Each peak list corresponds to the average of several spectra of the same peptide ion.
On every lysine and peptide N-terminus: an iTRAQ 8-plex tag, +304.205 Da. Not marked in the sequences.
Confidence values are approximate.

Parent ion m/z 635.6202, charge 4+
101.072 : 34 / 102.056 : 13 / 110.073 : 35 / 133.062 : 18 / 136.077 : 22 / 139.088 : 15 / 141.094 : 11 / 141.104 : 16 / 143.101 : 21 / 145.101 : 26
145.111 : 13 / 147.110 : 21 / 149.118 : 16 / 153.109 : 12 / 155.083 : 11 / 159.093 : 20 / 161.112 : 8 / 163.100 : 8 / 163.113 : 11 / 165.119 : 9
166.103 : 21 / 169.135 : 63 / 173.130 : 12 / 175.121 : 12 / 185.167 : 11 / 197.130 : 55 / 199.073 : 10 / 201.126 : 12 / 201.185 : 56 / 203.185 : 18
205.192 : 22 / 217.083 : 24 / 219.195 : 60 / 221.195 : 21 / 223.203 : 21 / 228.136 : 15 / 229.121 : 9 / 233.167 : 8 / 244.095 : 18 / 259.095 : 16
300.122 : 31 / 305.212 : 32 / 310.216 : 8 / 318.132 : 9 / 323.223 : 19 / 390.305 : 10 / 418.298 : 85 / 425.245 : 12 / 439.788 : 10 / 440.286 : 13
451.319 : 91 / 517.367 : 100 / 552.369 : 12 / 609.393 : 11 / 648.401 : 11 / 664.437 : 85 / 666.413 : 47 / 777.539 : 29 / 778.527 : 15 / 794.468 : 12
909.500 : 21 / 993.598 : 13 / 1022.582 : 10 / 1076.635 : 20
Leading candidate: LVFITDTVQPVIN(+0.98)QGGTK
Estimated confidence: 99%
Next best: nothing close
PTMs: deamidation on N13 | Molecular formula: C101[13C]14H191N27[15N]2O34 | Calculated monoisotopic mass: 2538.4519 Da | Bonds covered: 11 of 17 | From protein: Uncharacterized lipoprotein YbaY (ybaY, P77717) | Location: 128-145 | Organism: Escherichia coli | Residues the ladder does not order: I4-D6, T7-V11
Labelled peaks:
451.32,y1
552.37,y2
609.39,y3
666.41,y4
794.47,y5
909.50,y6
1022.58,y7
418.30,b1
517.37,b2
664.44,b3
993.60,b6
648.40,y4-H2O
1076.64,b7-H2O
390.31,a1
300.12,TDT-H2O internal
310.22,PVI internal
318.13,TDT internal
425.25,PVIN(+0.98) internal
101.07,immonium Q
305.21,whole tag

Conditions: Source species: Escherichia coli. Fragmentation: HCD.